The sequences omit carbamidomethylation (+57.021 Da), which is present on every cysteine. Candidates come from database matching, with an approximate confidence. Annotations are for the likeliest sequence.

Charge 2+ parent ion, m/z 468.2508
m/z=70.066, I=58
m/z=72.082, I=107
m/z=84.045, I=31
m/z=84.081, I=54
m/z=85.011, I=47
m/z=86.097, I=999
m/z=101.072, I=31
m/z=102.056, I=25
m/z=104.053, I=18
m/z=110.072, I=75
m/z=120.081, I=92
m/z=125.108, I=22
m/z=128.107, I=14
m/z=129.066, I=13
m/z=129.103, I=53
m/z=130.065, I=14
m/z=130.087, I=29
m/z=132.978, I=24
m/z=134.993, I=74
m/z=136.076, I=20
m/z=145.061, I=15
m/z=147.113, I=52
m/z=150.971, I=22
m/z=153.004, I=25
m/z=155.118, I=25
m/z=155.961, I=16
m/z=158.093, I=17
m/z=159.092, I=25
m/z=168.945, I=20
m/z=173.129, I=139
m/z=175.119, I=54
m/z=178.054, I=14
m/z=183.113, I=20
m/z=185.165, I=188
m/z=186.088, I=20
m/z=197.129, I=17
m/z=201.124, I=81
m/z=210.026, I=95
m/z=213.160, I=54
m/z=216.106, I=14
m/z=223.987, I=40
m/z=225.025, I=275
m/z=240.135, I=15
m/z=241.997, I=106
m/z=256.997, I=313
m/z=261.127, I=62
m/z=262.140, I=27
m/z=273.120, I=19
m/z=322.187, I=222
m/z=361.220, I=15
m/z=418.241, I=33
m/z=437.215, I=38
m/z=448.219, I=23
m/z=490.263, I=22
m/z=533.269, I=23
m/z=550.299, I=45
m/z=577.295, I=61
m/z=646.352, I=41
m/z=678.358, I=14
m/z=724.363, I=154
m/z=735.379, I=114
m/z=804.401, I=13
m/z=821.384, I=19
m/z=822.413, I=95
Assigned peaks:
- 84.045: imm(Q-NH3)
- 86.097: imm(L/I)
- 101.072: imm(Q)
- 120.081: imm(F)
- 145.061: int(SG)
- 158.093: y1-NH3
- 173.129: a2
- 175.119: y1
- 183.113: b2-H2O
- 186.088: int(GQ)
- 201.124: b2
- 240.135: b3-H2O
- 273.120: int(SGQ)
- 322.187: y2
- 437.215: y3
- 533.269: y4-NH3
- 550.299: y4
- 678.358: y5
- 735.379: y6
- 804.401: y7-H2O
- 822.413: y7
Candidate peptides:
  LSGQLDFR (prob. 99%)
Modified residues: none
Theoretical neutral mass: 934.4872 Da
Bond coverage: 7 of 7

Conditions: Proteolysis: trypsin. MS instrument: Q Exactive.